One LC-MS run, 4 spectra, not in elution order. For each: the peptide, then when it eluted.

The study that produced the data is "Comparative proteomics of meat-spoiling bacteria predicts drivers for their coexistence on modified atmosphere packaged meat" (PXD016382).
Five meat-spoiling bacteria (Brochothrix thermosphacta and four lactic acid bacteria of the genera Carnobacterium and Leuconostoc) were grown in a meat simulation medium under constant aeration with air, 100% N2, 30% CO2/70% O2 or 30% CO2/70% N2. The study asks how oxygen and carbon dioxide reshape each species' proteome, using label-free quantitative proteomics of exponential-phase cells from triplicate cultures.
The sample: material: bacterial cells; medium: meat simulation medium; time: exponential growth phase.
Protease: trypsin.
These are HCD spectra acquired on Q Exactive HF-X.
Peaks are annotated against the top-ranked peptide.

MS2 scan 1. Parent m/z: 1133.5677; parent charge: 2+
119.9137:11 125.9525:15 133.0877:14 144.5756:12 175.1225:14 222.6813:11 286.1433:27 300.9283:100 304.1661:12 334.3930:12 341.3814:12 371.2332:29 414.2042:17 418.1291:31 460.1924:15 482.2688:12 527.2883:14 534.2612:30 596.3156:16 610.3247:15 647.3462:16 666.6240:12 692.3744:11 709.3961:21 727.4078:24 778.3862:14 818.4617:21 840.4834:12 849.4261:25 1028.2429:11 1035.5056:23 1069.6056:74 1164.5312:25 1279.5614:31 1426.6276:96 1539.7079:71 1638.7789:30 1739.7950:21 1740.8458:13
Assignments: y1 +R 175.1225, y2 +E 304.1661, y4 +TE 534.2612, y5 +L 647.3462, y6 +M 778.3862, y7 +A 849.4261, y9 +AD 1035.5056, y10 +E 1164.5312, y11 +D 1279.5614, y12 +F 1426.6276, y13 +I 1539.7079, y14 +V 1638.7789, b3 +LN(deam)G 286.1433, b5 +IQ 527.2883, b7 +TV 727.4078, b8 +I 840.4834, b6-H2O 610.3247, b7-H2O 709.3961, internal-N(deam)GIQ 414.2042
Top candidate: LN(deam)GIQTVIFDEADAMLTEER
Conf.: very likely
tR = 68.9 min

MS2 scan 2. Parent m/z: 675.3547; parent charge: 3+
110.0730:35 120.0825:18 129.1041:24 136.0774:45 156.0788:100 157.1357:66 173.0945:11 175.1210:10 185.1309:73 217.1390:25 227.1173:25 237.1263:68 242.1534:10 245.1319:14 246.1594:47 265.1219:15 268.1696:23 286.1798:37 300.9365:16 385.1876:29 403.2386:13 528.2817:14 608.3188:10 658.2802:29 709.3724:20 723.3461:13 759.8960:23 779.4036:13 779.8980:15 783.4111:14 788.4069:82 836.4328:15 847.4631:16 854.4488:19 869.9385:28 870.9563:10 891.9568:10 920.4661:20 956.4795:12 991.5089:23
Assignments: y1 +H 156.0788, y2 +A 227.1173, y4 +GT 385.1876, y8 783.4111, y9 +A 854.4488, y10 +H 991.5089, y14++ 709.3724, y15++ +T 759.8960, y16++ +G 788.4069, y17++ +Y 869.9385, y18++ +T 920.4661, b2 +LA 185.1309, b3 +T 286.1798, y9-H2O 836.4328, y12-NH3++ 608.3188, y16-H2O++ 779.4036, y16-NH3++ 779.8980, b3-H2O 268.1696, a2 157.1357, internal-AT 173.0945, internal-TY-CO 237.1263, internal-QL 242.1534, internal-TY 265.1219, Imm-H 110.0730, Imm-Y 136.0774
Top candidate: LATYGTGQQLHAGDLIGTAH
Conf.: near certain
tR = 45.0 min

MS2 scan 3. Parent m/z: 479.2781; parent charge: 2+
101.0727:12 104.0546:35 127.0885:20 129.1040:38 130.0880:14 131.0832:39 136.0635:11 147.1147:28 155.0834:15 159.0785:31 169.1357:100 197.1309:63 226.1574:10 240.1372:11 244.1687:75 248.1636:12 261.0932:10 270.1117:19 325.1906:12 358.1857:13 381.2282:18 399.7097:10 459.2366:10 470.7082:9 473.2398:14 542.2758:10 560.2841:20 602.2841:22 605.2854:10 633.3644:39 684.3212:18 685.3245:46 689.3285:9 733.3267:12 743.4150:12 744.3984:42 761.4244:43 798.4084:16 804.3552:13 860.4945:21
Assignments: y1 +K 147.1147, y2 +T 248.1636, y7 633.3644, y8 +Q 761.4244, y9 +V 860.4945, b2 +PV 197.1309, b3 +Q 325.1906, y1-H2O 129.1040, y1-NH3 130.0880, y8-H2O 743.4150, y8-NH3 744.3984, a2 169.1357, internal-AS-CO 131.0832, internal-AS 159.0785, Imm-Q 101.0727
Top candidate: PVQGASGLTK
Conf.: near certain
tR = 27.3 min

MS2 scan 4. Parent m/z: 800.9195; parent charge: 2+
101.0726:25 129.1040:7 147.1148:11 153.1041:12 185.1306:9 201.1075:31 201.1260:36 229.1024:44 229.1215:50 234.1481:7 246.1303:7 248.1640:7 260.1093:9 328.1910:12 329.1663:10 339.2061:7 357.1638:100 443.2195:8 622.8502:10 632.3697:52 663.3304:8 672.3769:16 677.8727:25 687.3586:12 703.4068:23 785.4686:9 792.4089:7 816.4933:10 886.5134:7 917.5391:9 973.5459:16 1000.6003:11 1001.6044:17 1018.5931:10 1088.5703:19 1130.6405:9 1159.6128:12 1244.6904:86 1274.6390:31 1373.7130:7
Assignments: y1 +K 147.1148, y2 +S 234.1481, y6 632.3697, y7 +A 703.4068, y8 +L 816.4933, y9 +T 917.5391, y10 +T 1018.5931, y12 +PE 1244.6904, y12++ 622.8502, b2 +PM 229.1024, b3 +Q 357.1638, y1-H2O 129.1040, y13-H2O++ 677.8727, a2 201.1075, a3 329.1663, prec-NH3++ 792.4089, internal-LA 185.1306, internal-LS 201.1260, internal-MQ 260.1093, Imm-Q 101.0726
Top candidate: PMQPETTLAPLSTSK
Conf.: very likely
tR = 45.1 min